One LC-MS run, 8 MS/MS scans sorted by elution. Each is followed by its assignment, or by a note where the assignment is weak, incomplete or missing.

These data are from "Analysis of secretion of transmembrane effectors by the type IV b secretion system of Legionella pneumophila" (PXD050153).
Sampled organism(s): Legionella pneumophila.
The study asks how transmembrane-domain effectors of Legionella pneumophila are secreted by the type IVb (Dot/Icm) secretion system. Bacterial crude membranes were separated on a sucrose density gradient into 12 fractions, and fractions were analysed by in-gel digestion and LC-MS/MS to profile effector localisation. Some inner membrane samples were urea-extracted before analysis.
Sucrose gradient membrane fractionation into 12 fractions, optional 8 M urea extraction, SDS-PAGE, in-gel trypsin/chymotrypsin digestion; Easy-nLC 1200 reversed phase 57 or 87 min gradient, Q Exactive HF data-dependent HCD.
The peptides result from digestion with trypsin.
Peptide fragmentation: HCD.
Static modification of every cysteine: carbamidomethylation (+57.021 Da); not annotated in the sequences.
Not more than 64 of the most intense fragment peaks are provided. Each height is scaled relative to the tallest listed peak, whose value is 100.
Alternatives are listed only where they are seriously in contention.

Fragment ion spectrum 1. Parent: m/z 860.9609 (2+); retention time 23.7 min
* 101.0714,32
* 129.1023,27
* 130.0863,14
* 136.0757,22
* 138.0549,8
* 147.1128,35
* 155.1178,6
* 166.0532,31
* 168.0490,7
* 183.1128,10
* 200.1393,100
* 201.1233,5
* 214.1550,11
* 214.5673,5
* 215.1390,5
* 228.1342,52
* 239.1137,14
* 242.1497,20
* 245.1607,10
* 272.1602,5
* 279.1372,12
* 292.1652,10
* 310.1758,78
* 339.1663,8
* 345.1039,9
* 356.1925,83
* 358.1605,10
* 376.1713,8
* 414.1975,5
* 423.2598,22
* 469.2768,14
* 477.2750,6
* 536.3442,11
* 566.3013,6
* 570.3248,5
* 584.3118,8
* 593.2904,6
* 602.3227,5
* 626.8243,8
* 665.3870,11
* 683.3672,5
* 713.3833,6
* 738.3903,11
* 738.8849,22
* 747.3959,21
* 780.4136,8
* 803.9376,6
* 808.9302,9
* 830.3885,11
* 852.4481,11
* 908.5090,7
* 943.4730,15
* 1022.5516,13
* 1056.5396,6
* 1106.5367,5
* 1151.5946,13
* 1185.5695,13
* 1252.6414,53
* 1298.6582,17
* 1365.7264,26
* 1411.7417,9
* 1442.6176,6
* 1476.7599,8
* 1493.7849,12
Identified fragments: 101.0714 imm(Q); 129.1023 y1-H2O+; 130.0863 y1-NH3+; 136.0757 imm(Y); 147.1128 y1+; 200.1393 a2+; 214.1550 IQ-CO internal; 215.1390 IT internal; 228.1342 b2+; 242.1497 IQ internal; 292.1652 y2-H2O+; 310.1758 y2+; 339.1663 b3-NH3+; 356.1925 b3+; 358.1605 DEI internal; 423.2598 y3+; 469.2768 b4+; 536.3442 y4+; 570.3248 b5+; 593.2904 b10++; 626.8243 y10++; 665.3870 y5+; 683.3672 y11++; 738.3903 y12-H2O++; 738.8849 y12-NH3++; 747.3959 y12++; 780.4136 y6+; 803.9376 y13++; 852.4481 precursor-NH3++; 908.5090 y7+; 1022.5516 y8+; 1056.5396 b9+; 1151.5946 y9+; 1185.5695 b10+; 1252.6414 y10+; 1298.6582 b11+; 1365.7264 y11+; 1411.7417 b12+; 1476.7599 y12-NH3+; 1493.7849 y12+
ID: NIQITENKDEIIYK
Est. probability: 0.50
Lower-ranked matches: NIQITENKDELIYK [0.50]

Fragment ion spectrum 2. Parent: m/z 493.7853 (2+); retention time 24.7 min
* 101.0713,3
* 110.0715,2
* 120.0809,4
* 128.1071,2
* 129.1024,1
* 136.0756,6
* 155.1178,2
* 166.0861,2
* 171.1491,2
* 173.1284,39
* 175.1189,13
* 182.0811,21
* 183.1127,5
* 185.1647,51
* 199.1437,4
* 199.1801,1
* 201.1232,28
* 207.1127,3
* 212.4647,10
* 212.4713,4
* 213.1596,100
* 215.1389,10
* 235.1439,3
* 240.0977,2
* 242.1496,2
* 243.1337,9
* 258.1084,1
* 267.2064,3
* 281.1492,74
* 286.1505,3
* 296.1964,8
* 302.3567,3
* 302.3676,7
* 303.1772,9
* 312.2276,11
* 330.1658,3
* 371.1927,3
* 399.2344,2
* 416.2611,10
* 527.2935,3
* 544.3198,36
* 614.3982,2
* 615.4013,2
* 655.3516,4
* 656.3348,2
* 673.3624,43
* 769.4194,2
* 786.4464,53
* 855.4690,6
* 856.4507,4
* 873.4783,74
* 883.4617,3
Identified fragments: 101.0713 imm(Q); 173.1284 a2+; 175.1189 y1+; 183.1127 b2-H2O+; 201.1232 b2+; 215.1389 LE-CO internal; 240.0977 EQ-H2O internal; 242.1496 QL internal; 243.1337 LE internal; 258.1084 EQ internal; 286.1505 y2-NH3+; 296.1964 b3-H2O+; 303.1772 y2+; 330.1658 SLE internal; 371.1927 LEQ internal; 399.2344 y3-NH3+; 416.2611 y3+; 527.2935 y4-NH3+; 544.3198 y4+; 655.3516 y5-H2O+; 656.3348 y5-NH3+; 673.3624 y5+; 769.4194 y6-NH3+; 786.4464 y6+; 855.4690 y7-H2O+; 856.4507 y7-NH3+; 873.4783 y7+
ID: ISLEQLQR
Est. probability: 0.99
Lower-ranked matches: n/a

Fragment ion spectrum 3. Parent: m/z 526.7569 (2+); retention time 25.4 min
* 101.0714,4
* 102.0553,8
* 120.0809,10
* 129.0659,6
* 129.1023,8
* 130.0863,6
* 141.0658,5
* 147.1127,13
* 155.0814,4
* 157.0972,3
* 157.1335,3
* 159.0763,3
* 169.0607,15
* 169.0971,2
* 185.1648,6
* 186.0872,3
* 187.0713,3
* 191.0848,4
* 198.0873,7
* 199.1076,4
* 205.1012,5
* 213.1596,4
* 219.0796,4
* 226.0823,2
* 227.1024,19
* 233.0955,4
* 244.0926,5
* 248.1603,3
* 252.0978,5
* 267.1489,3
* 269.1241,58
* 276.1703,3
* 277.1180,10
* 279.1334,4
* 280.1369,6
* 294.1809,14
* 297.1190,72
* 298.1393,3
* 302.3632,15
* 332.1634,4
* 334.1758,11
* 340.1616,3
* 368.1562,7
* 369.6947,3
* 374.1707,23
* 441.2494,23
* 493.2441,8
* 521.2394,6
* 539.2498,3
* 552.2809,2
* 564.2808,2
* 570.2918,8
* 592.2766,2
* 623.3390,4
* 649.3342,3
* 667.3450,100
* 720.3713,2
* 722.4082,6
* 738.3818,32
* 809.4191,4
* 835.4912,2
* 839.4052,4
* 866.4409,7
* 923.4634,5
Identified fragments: 101.0714 GA-CO internal; 102.0553 a1+; 120.0809 imm(F); 129.0659 GA internal; 129.1023 y1-H2O+; 130.0863 y1-NH3+; 147.1127 y1+; 159.0763 a2+; 169.0607 b2-H2O+; 169.0971 AP internal; 186.0872 GGA internal; 187.0713 b2+; 199.1076 PE-CO internal; 226.0823 b3-H2O+; 227.1024 PE internal; 244.0926 b3+; 276.1703 y2-H2O+; 277.1180 EF internal; 294.1809 y2+; 297.1190 b4-H2O+; 298.1393 APE internal; 334.1758 y5++; 368.1562 b5-H2O+; 369.6947 y6++; 374.1707 PEF internal; 441.2494 y3+; 521.2394 PEFF internal; 552.2809 y4-H2O+; 570.2918 y4+; 649.3342 y5-H2O+; 667.3450 y5+; 720.3713 y6-H2O+; 738.3818 y6+; 809.4191 y7+; 866.4409 y8+; 923.4634 y9+
ID: EGGAAPEFFK
Est. probability: 0.99
Lower-ranked matches: n/a
Another precursor seems to contribute: M(ox)AIVFVETK (2+), giving 219.0796 b2+; 248.1603 y2+; 332.1634 b3+; 623.3390 y5+; 722.4082 y6+; 835.4912 y7+

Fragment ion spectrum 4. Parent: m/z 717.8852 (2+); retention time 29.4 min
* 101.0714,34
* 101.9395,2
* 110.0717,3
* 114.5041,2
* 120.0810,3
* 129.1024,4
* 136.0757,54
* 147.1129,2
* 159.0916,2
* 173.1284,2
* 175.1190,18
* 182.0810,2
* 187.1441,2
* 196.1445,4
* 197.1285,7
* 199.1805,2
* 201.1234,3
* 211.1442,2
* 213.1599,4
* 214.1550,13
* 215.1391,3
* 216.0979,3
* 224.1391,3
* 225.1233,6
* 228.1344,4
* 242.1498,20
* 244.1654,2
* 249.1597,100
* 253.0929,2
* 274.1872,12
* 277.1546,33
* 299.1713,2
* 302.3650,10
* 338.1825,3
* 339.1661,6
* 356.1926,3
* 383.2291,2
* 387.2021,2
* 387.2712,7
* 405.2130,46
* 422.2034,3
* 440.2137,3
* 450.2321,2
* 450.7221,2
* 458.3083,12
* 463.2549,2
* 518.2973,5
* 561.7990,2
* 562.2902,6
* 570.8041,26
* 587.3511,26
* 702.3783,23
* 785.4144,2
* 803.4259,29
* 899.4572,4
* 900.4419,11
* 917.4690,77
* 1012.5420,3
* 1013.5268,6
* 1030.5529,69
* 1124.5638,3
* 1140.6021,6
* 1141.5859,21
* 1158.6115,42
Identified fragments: 101.0714 imm(Q); 136.0757 imm(Y); 175.1190 y1+; 213.1599 IV internal; 214.1550 IQ-CO internal; 216.0979 NT internal; 228.1344 LN internal; 242.1498 IQ internal; 249.1597 a2+; 274.1872 y2+; 277.1546 b2+; 356.1926 QLN internal; 387.2021 b3-H2O+; 387.2712 y3+; 405.2130 b3+; 450.2321 y8-H2O++; 450.7221 y8-NH3++; 458.3083 y4+; 518.2973 b4+; 570.8041 y10-H2O++; 587.3511 y5+; 702.3783 y6+; 785.4144 y7-H2O+; 803.4259 y7+; 899.4572 y8-H2O+; 900.4419 y8-NH3+; 917.4690 y8+; 1012.5420 y9-H2O+; 1013.5268 y9-NH3+; 1030.5529 y9+; 1140.6021 y10-H2O+; 1141.5859 y10-NH3+; 1158.6115 y10+
ID: YIQLNTDEAIVR
Est. probability: 0.99
Lower-ranked matches: n/a

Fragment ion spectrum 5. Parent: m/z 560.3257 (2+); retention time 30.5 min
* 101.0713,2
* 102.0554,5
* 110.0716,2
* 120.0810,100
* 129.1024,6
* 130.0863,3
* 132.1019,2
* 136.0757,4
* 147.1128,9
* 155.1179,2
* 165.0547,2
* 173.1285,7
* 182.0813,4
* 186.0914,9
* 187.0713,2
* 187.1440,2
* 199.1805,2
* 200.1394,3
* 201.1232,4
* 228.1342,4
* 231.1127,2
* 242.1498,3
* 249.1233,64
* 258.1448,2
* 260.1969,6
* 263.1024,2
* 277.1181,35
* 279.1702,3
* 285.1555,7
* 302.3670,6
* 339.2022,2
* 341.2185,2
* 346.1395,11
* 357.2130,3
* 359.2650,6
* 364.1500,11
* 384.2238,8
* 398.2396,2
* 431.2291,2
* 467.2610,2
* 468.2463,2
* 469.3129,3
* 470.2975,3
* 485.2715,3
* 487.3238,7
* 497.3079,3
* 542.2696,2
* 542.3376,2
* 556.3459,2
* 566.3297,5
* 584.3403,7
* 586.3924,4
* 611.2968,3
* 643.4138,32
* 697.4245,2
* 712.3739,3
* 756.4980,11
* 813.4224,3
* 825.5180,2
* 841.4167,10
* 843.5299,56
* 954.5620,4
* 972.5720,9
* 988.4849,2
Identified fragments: 101.0713 imm(Q); 102.0554 imm(E); 120.0810 imm(F); 129.1024 y1-H2O+; 130.0863 y1-NH3+; 147.1128 y1+; 173.1285 SL-CO internal; 200.1394 VQ-CO internal; 201.1232 SL internal; 228.1342 VQ internal; 249.1233 a2+; 258.1448 SLG internal; 260.1969 y2+; 277.1181 b2+; 285.1555 GVQ internal; 341.2185 QVI internal; 346.1395 b3-H2O+; 357.2130 SLGV internal; 359.2650 y3+; 364.1500 b3+; 384.2238 GVQV internal; 398.2396 LGVQ internal; 469.3129 y4-H2O+; 470.2975 y4-NH3+; 487.3238 y4+; 586.3924 y5+; 643.4138 y6+; 756.4980 y7+; 825.5180 y8-H2O+; 843.5299 y8+; 954.5620 y9-H2O+; 972.5720 y9+
ID: FESLGVQVIK
Est. probability: 0.99
Lower-ranked matches: n/a

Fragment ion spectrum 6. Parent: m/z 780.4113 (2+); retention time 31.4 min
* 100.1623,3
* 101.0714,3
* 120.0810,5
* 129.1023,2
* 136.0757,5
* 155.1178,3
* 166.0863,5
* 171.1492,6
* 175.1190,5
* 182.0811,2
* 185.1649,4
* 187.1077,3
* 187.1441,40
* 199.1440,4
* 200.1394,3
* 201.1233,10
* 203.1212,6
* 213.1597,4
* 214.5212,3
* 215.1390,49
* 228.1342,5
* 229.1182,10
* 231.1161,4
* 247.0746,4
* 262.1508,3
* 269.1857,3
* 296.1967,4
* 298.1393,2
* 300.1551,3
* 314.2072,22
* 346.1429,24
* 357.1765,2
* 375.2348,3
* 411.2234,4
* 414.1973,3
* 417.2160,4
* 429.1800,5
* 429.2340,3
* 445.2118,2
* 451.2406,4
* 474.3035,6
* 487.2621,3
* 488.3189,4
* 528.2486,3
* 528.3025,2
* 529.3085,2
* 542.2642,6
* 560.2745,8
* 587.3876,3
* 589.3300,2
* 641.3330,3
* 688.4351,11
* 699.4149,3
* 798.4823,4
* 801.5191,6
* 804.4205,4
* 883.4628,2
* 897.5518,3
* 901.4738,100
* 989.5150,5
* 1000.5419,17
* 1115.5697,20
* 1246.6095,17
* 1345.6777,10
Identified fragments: 101.0714 imm(Q); 175.1190 y1+; 185.1649 IV-CO internal; 187.1441 a2+; 201.1233 IS internal; 203.1212 VM-CO internal; 213.1597 IV internal; 215.1390 b2+; 231.1161 VM internal; 247.0746 MD internal; 262.1508 y2+; 296.1967 b3-H2O+; 314.2072 b3+; 346.1429 VMD internal; 375.2348 y3+; 445.2118 VMDV internal; 451.2406 y8++; 474.3035 y4+; 542.2642 b5-H2O+; 560.2745 b5+; 589.3300 y5+; 641.3330 b6-H2O+; 804.4205 y7+; 883.4628 y8-H2O+; 901.4738 y8+; 1000.5419 y9+; 1115.5697 y10+; 1246.6095 y11+; 1345.6777 y12+
ID: TIVMDVPSQDVISR
Est. probability: 0.99
Lower-ranked matches: n/a

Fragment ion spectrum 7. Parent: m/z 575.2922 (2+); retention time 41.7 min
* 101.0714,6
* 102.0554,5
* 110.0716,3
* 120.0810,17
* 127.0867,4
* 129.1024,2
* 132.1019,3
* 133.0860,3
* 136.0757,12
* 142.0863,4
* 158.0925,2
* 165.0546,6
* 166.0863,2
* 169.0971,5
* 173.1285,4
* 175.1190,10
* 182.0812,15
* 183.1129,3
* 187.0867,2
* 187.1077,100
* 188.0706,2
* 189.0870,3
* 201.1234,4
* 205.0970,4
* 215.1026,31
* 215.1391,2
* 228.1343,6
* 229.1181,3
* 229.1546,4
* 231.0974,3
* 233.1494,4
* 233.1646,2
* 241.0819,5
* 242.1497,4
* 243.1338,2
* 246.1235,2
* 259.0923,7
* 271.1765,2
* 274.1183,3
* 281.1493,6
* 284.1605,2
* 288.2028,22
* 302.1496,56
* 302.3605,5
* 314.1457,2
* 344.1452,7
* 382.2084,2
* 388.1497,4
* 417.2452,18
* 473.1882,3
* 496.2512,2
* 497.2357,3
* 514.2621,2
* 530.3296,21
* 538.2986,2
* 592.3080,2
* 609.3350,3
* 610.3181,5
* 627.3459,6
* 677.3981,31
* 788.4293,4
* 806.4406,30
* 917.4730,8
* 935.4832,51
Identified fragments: 102.0554 imm(E); 120.0810 imm(F); 158.0925 y1-NH3+; 175.1190 y1+; 187.1077 a2+; 201.1234 VE-CO internal; 215.1026 b2+; 215.1391 LE-CO internal; 229.1181 VE internal; 231.0974 EE-CO internal; 241.0819 EE-H2O internal; 243.1338 LE internal; 259.0923 EE internal; 271.1765 y2-NH3+; 288.2028 y2+; 344.1452 b3+; 417.2452 y3+; 473.1882 b4+; 530.3296 y4+; 677.3981 y5+; 788.4293 y6-H2O+; 806.4406 y6+; 917.4730 y7-H2O+; 935.4832 y7+
ID: DVEEFLELR
Est. probability: 0.99
Lower-ranked matches: n/a

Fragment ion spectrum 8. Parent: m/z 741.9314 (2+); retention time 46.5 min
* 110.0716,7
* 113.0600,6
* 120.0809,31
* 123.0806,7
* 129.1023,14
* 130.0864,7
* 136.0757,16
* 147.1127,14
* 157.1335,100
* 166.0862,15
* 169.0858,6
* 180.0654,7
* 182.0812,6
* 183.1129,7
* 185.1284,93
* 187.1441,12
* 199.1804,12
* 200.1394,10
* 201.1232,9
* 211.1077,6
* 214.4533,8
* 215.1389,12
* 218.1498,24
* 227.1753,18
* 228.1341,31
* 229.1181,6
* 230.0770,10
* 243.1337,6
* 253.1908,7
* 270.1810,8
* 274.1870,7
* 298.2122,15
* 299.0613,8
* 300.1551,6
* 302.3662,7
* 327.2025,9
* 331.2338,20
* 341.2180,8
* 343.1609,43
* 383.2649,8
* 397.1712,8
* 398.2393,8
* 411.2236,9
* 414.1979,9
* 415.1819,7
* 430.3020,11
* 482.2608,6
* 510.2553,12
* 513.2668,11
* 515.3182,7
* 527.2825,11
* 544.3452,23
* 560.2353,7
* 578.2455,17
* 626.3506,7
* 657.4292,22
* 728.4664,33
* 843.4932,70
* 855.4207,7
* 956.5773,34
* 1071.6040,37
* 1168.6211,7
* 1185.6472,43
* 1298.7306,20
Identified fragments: 129.1023 y1-H2O+; 130.0864 y1-NH3+; 147.1127 y1+; 157.1335 a2+; 185.1284 b2+; 199.1804 IL-CO internal; 200.1394 y2-H2O+; 201.1232 y2-NH3+; 218.1498 y2+; 227.1753 IL internal; 228.1341 LN internal; 229.1181 DL internal; 230.0770 ND internal; 298.2122 b3+; 300.1551 LDA internal; 327.2025 LNV internal; 331.2338 y3+; 341.2180 ILN internal; 343.1609 LND internal; 398.2393 ALNV internal; 414.1979 DALN internal; 415.1819 DLDA internal; 430.3020 y4+; 510.2553 b5-NH3+; 527.2825 b5+; 544.3452 y5+; 657.4292 y6+; 728.4664 y7+; 843.4932 y8+; 956.5773 y9+; 1071.6040 y10+; 1168.6211 y11-NH3+; 1185.6472 y11+; 1298.7306 y12+
ID: AILNDLDALNVIAK
Est. probability: 0.99
Lower-ranked matches: n/a